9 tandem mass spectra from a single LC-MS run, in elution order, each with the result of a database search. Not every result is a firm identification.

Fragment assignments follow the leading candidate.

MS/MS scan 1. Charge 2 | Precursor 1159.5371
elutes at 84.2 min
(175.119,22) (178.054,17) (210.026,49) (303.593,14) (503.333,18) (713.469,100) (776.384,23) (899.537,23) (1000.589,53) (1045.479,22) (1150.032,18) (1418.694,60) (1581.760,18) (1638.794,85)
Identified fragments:
175.12,y1+ +R
503.33,y4+ +SLK
713.47,y6+ +PI
899.54,y8+ +GE
1000.59,y9+ +T
1418.69,y12+ +C[Carbamidomethyl]EE
1581.76,y13+ +Y
1638.79,y14+ +G
1150.03,parent-H2O++
Assignment: IDEGTYGYC[Carbamidomethyl]EETGEPISLKR picked at isotope +1 (0.90)
Chemical formula: C99H153N25O37S | Theoretical neutral mass: 2316.0580 Da | Cleavages seen: 8 of 19 | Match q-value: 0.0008 | Measured neutral mass: 2317.060 Da (M+1 peak)

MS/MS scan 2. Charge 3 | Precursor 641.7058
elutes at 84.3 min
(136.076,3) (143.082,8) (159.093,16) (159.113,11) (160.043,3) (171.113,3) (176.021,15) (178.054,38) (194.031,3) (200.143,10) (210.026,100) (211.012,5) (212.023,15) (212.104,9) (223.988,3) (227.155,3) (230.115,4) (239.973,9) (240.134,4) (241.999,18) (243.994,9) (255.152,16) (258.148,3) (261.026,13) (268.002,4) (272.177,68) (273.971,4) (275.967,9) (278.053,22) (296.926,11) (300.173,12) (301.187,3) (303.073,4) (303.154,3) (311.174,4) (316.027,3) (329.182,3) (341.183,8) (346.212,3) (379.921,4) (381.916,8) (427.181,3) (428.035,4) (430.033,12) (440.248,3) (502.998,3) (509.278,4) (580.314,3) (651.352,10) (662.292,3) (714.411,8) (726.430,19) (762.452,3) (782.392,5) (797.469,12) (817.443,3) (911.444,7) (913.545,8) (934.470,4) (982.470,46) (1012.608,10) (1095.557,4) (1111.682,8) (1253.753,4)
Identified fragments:
714.41,y6+
913.55,y8+ +AK
1012.61,y9+ +V
1111.68,y10+ +V
1253.75,y12+ +AA
726.43,y14++ +PT
797.47,y16++ +AA
143.08,b2+ +AA
230.12,b3+ +S
329.18,b4+ +V
300.17,y5-H2O++
212.10,b3-H2O+
311.17,b4-H2O+
651.35,b8-H2O+
301.19,a4+
Assignment: AASVAAPTAAVVAKPLLEDK picked at isotope +1 (0.90)
Chemical formula: C86H148N22O27 | Theoretical neutral mass: 1921.0884 Da | Cleavages seen: 9 of 19 | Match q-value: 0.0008 | Measured neutral mass: 1922.096 Da (M+1 peak)

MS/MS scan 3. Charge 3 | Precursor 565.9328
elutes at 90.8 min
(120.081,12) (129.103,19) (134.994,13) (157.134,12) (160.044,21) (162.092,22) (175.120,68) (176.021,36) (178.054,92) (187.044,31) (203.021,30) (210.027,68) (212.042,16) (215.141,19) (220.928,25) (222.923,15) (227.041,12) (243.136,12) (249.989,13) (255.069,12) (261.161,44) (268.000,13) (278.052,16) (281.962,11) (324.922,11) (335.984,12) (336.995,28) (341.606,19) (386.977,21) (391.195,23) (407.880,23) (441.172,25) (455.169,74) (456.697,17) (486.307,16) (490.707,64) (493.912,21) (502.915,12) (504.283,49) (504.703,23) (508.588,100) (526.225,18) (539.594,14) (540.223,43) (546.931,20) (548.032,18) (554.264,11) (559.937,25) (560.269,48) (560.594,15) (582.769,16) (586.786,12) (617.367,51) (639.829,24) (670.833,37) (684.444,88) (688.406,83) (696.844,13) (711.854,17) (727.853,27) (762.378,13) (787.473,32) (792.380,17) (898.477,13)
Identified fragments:
175.12,y1+ +R
391.20,y3+ +SE
504.28,y4+ +L
617.37,y5+ +I
688.41,y6+ +A
787.47,y7+ +V
639.83,y11++
711.85,y13++ +GS
762.38,y14++ +T
508.59,y14+++
546.93,y15+++ +D
559.94,parent-H2O+++
560.27,parent-NH3+++
Assignment: GDTGSPEVQVAILSER plus a calcium ion in place of two protons (+37.947 Da), site not determined (0.90)
Measured neutral mass: 1694.777 Da

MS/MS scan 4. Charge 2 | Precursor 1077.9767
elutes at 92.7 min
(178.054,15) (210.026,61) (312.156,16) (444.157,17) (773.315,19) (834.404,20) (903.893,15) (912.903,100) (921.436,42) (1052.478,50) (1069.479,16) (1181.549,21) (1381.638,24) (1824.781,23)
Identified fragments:
834.40,y8+
921.44,y9+ +S
1052.48,y10+ +M
1381.64,y13+ +SLE
1824.78,y17+
912.90,y17++
773.32,b7+
903.89,y17-H2O++
312.16,b3-H2O+
444.16,int PGC[Carbamidomethyl]E
Assignment: ESIPGC[Carbamidomethyl]ESLEMSSPTEMAAK picked at isotope +1 (0.90)
Chemical formula: C87H144N22O35S3 | Theoretical neutral mass: 2152.9327 Da | Cleavages seen: 5 of 19 | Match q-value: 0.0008 | Measured neutral mass: 2153.939 Da (M+1 peak)

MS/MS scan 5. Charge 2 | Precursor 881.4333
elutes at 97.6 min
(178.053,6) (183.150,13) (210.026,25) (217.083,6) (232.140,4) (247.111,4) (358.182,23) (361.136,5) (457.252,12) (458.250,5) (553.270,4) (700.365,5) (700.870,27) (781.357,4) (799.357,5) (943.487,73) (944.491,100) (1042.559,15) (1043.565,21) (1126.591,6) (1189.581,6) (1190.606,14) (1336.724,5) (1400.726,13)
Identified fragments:
232.14,y2+ +GR
943.49,y9+
1042.56,y10+ +V
1189.58,y11+ +M[Oxidation]
700.37,y13++ +PI
217.08,b2+ +DT
361.14,b4+ +GS
553.27,b6-H2O+
799.36,b8-H2O+
358.18,int PIM[Oxidation]
457.25,int PIM[Oxidation]V
700.87,y13++ M+1
944.49,y9+ M+1
1043.57,y10+ M+1
Assignment: DTGSPIM[Oxidation]VPVGDETLGR picked at isotope +2 (0.90)
Chemical formula: C73H122N20O28S | Theoretical neutral mass: 1758.8458 Da | Cleavages seen: 6 of 16 | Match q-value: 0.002 | Measured neutral mass: 1760.852 Da (M+2 peak)

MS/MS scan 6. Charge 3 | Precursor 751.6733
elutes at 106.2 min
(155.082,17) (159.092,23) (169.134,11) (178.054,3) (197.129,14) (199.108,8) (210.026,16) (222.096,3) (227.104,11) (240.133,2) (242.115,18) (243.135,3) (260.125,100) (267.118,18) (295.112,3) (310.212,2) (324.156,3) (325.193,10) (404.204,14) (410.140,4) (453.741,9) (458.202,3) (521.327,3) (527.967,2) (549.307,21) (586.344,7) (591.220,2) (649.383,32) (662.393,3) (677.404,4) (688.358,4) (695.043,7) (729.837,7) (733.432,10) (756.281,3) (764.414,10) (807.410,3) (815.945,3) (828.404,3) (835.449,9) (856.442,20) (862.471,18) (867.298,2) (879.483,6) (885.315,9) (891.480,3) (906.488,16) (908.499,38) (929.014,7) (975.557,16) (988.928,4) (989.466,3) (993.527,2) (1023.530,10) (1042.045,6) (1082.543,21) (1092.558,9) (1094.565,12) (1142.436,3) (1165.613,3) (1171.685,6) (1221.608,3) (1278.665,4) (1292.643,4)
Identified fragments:
260.13,y3+ +PGS
908.50,y9+
1023.53,y10+ +D
1094.57,y11+ +A
295.11,b2+ +MY
410.14,b3+ +D
885.32,b8+
242.12,y3-H2O+
891.48,y9-NH3+
867.30,b8-H2O+
267.12,a2+
649.38,int PARPVQ
159.09,imm(W)
Assignment: MYDGSMAEW[Oxidation]AADPARPVQPGS picked at isotope +1 (0.75); alternatively MYDGSM[Oxidation]AEWAADPARPVQPGS picked at isotope +1 (0.15)
Localization is not certain.
Measured neutral mass: 2251.998 Da (M+1 peak)

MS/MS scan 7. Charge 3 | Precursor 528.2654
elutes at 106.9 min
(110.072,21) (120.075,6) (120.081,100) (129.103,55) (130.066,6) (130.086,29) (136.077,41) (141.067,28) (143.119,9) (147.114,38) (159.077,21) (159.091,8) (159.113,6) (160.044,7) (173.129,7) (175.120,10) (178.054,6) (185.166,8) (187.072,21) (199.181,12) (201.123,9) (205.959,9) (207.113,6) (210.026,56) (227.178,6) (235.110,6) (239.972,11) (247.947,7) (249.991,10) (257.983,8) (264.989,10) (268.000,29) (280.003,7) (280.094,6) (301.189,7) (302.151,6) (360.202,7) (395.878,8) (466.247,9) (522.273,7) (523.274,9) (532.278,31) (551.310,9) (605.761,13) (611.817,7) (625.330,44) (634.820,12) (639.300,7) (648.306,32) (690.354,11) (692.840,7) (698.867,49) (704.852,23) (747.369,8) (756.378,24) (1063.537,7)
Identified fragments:
147.11,y1+ +K
532.28,y9++
625.33,y11++ +SV
698.87,y12++ +F
466.25,y12+++
756.38,y13++ +D
187.07,b2+ +AD
129.10,y1-H2O+
130.09,y1-NH3+
523.27,y9-H2O++
690.35,y12-NH3++
747.37,y13-H2O++
159.08,a2+
199.18,int LL-CO
207.11,int FS-CO
227.18,int LL
235.11,int FS
120.08,imm(F)
Assignment: ADFSVPEQQLGLLK, carrying a calcium ion in place of two protons (+37.947 Da) at an undetermined site (0.40)
Measured neutral mass: 1581.774 Da

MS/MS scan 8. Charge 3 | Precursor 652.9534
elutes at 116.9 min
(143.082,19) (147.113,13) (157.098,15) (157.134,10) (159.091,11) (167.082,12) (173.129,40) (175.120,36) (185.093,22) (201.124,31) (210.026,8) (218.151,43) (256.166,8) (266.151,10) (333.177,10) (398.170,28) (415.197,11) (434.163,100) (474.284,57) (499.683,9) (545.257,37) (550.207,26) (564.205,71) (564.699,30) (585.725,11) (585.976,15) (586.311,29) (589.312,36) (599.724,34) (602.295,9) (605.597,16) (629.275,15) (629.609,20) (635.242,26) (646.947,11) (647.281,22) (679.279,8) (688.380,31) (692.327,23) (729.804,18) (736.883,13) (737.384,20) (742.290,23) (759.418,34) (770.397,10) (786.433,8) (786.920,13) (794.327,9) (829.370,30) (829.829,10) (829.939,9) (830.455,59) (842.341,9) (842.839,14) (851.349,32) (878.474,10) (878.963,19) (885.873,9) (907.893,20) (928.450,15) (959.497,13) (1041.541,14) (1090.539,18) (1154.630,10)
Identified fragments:
175.12,y1+ +R
474.28,y3+ +WL
589.31,y4+ +D
688.38,y5+ +V
759.42,y6+ +A
830.46,y7+ +A
959.50,y8+ +E
1090.54,y9+ +M
679.28,y12++ +GGD[Cation:Ca]
729.80,y13++ +T
794.33,y14++ +E
851.35,y15++ +N
907.89,y16++ +L
605.60,y16+++
629.28,y17+++ +A
143.08,b2+ +AA
256.17,b3+ +L
842.34,y15-H2O++
842.84,y15-NH3++
646.95,parent-H2O+++
647.28,parent-NH3+++
415.20,int DWL
159.09,imm(W)
629.61,y17+++ M+1
Assignment: AALNETGGDMEAAVDWLR + a calcium ion in place of two protons (+37.947 Da) (site open) (0.90)
Measured neutral mass: 1955.838 Da

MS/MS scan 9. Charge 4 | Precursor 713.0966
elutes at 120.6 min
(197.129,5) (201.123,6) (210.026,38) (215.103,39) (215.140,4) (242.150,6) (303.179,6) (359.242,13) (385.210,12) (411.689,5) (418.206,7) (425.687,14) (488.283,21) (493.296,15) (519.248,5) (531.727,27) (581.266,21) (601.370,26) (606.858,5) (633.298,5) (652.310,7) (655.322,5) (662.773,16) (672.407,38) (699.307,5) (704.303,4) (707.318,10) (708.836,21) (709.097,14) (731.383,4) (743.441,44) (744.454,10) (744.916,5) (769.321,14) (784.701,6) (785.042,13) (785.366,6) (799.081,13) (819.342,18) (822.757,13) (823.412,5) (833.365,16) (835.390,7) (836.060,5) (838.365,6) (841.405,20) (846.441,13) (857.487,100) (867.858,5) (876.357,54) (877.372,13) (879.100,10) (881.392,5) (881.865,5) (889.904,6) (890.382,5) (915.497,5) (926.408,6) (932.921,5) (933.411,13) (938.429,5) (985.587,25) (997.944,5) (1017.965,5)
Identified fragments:
359.24,y3+ +AIR
488.28,y4+ +E
601.37,y5+ +I
672.41,y6+ +A
743.44,y7+ +A
857.49,y8+ +N
985.59,y9+ +K
493.30,y9++
606.86,y11++ +NI
784.70,y22+++
841.41,y24+++ +GL
879.10,y25+++ +I
215.10,b2+ +DV
385.21,b4+ +IG
708.84,parent-NH3++++
242.15,int LGA
785.04,y22+++ M+1
Assignment: DVIGLGAGEPDFDTPDNIKNAAIEAIR and a calcium ion in place of two protons (+37.947 Da), position not fixed by the fragments (0.40)
Measured neutral mass: 2848.357 Da

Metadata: The protease used was trypsin. Data were collected on Q Exactive.